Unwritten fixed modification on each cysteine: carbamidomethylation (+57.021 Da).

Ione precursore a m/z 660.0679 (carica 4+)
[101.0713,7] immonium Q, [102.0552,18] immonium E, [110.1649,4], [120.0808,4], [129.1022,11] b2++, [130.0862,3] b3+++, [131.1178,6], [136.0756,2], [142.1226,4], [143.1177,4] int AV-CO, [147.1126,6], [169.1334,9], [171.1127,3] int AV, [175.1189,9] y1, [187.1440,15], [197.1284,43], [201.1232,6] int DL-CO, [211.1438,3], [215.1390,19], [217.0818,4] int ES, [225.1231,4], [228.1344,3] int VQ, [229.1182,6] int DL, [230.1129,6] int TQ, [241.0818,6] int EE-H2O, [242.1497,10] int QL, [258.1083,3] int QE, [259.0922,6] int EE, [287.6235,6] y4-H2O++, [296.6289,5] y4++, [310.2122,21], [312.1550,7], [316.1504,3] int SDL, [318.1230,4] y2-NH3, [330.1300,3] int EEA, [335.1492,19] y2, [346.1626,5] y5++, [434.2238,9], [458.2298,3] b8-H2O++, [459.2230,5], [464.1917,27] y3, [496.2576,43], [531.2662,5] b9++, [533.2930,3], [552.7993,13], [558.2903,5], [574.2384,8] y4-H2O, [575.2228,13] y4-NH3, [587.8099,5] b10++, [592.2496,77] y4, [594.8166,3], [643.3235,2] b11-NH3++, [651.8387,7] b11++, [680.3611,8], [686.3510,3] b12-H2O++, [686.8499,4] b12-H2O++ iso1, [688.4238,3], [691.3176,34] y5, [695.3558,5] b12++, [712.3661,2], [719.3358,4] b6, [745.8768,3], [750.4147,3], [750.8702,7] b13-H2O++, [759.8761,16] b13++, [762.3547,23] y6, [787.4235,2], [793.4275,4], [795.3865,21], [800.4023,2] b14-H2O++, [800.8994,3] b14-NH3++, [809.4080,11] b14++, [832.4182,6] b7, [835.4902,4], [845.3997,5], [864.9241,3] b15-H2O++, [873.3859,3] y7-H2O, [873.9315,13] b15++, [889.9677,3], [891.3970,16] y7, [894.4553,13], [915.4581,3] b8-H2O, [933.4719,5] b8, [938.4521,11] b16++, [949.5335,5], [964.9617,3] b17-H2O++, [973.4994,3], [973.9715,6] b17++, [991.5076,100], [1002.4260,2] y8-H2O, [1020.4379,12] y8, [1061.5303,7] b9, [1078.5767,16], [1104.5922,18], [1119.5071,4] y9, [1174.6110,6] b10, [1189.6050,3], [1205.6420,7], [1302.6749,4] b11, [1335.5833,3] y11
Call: KKMESDLTQLQSEVEEAVQECR
Est. probability: 99%
Modifications: only the fixed ones | Monoisotopic mass: 2636.2422 Da | Error: +0.1 ppm | Cleavages seen: 18 of 21 | Protein: Myosin-6 (MYH6, P13533) | Observed mass: 2636.242 Da
Probable second peptide in the scan: ITLPVDFVTADK [z=2] - 147.11 -> y1 | 215.14 -> b2 | 434.22 -> y4 | 533.29 -> y5 | 680.36 -> y6 | 795.39 -> y7 | 894.46 -> y8 | 991.51 -> y9 | 1104.59 -> y10 | 1205.64 -> y11

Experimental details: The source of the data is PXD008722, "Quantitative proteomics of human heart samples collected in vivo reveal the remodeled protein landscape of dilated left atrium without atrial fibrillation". Sample: Homo sapiens. The sample: material: right atrium biopsy; clinical group: mitral valve regurgitation; fraction: 2. Protease used: trypsin. MS/MS on Q Exactive, fragmentation by HCD.